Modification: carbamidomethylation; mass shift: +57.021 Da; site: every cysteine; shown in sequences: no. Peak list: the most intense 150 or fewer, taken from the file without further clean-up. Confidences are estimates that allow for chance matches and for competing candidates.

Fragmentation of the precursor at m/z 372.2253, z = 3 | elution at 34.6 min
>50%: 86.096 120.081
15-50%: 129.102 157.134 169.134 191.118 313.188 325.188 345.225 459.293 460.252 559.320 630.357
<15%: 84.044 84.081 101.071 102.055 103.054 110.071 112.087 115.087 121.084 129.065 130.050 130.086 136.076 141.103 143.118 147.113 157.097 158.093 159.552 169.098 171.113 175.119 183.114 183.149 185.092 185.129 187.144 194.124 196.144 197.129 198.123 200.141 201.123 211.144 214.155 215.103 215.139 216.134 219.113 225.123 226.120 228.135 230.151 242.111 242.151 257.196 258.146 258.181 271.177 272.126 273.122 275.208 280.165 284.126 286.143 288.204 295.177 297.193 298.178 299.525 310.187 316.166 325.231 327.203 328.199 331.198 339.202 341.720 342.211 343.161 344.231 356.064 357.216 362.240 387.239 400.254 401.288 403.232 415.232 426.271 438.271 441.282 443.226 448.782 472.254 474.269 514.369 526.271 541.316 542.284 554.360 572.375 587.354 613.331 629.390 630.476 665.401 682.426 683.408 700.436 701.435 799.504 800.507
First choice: FAPVQLPSKK - 99%
Modifications: none | Chemical formula: C53H87N13O13 | Share of listed intensity explained: 67% | Source protein: DnaK family protein (TGME49_226830, S8F106) | Location: 292-301 | Precursor neutral mass: 1113.654 Da | Residues the ladder does not order: F1-A2
Fragment annotation: immonium Q-NH3 = 84.044 | immonium K-NH3 = 84.081 | immonium L/I = 86.096 | immonium Q = 101.071 | immonium F = 120.081 | immonium F M+1 = 121.084 | y1-H2O = 129.102 | y1-NH3 = 130.086 | internal AP-CO = 141.103 | y1 = 147.113 | internal PS-CO = 157.097 | internal AP = 169.098 | internal PV-CO = 169.134 | internal LP-CO = 183.149 | internal PS = 185.092 | a2 = 191.118 | internal PV = 197.129 | internal SK-H2O = 198.123 | internal VQ-CO = 200.141 | internal LP = 211.144 | internal QL-CO = 214.155 | internal SK = 216.134 | b2 = 219.113 | internal VQ = 228.135 | y4++ = 230.151 | internal QL = 242.151 | y2-H2O = 257.196 | y2-NH3 = 258.181 | y2 = 275.208 | internal LPS-H2O = 280.165 | internal PSK-H2O = 295.177 | internal LPS = 298.178 | y8+++ = 299.525 | internal PSK = 313.188 | b3 = 316.166 | internal PVQ = 325.188 | internal QLP = 339.202 | y6-H2O++ = 341.720 | y6-NH3++ = 342.211 | y3-H2O = 344.231 | y3 = 362.240 | a4 = 387.239 | y7++ = 400.254 | b4 = 415.232 | internal LPSK = 426.271 | internal PVQL = 438.271 | y4-H2O = 441.282 | y8++ = 448.782 | y4 = 459.293 | b5-NH3 = 526.271 | y5 = 572.375 | y6-H2O = 682.426 | y6-NH3 = 683.408 | y6 = 700.436 | y6 M+1 = 701.435 | y7 = 799.504 | y7 M+1 = 800.507
Likely interfering peptide: LAVDGLR [z=2] - y1 = 175.119 | b2 = 185.129 | y2 = 288.204 | y3 = 345.225 | y4 = 460.252 | y5 = 559.320 | y6 = 630.357

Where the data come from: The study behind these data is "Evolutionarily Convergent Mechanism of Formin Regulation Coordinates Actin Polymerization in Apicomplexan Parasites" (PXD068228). The material is from Toxoplasma gondii ME49. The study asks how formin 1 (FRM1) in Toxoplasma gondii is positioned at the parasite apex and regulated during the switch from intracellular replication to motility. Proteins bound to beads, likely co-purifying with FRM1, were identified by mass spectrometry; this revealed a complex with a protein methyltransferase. Experimental condition: strain: ME49; extract: in-gel tryptic digest. Protease: trypsin. Instrument | Orbitrap Eclipse.